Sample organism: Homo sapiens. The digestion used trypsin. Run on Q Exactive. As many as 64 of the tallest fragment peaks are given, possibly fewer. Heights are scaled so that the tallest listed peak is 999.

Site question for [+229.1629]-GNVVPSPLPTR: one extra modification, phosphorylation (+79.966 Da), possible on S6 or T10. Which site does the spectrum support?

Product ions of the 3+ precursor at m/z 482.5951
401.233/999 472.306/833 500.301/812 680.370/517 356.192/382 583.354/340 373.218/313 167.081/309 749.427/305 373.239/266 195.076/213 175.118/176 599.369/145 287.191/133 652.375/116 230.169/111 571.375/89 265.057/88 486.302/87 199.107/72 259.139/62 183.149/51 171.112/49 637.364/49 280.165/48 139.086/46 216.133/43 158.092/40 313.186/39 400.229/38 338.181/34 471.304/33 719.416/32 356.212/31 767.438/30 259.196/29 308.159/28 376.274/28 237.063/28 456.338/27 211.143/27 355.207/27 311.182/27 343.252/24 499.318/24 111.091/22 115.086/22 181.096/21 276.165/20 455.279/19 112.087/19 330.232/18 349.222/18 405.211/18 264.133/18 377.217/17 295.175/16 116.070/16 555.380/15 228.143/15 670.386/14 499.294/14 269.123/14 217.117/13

Site = S6; peptide = [+229.1629]-GNVVPS[+79.9663]PLPTR. A fit to y3 at 373.218, y4 at 486.302 and y5 at 583.354 is obtained with S6 and not with T10.

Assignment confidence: very strong
Explained peaks: b2 = 401.233; a3 = 472.306; b3 = 500.301; y3-NH3 = 356.192; y5 = 583.354; y3 = 373.218; y7-H3PO4 = 749.427; a2 = 373.239; y1 = 175.118; b4 = 599.369; b1 = 287.191; y6-H3PO4 = 652.375; intact tag = 230.169; a4 = 571.375; internal PS[+79.9663] = 265.057; y4 = 486.302; internal PT = 199.107; y2-NH3 = 259.139; internal PL-CO = 183.149; internal PT-CO = 171.112; y1-NH3 = 158.092; internal NVV = 313.186; a1 = 259.196; internal PS[+79.9663]-CO = 237.063; internal PL = 211.143; y3-H2O = 355.207; internal PT-H2O = 181.096; y2 = 276.165; Imm-R-NH3 = 112.087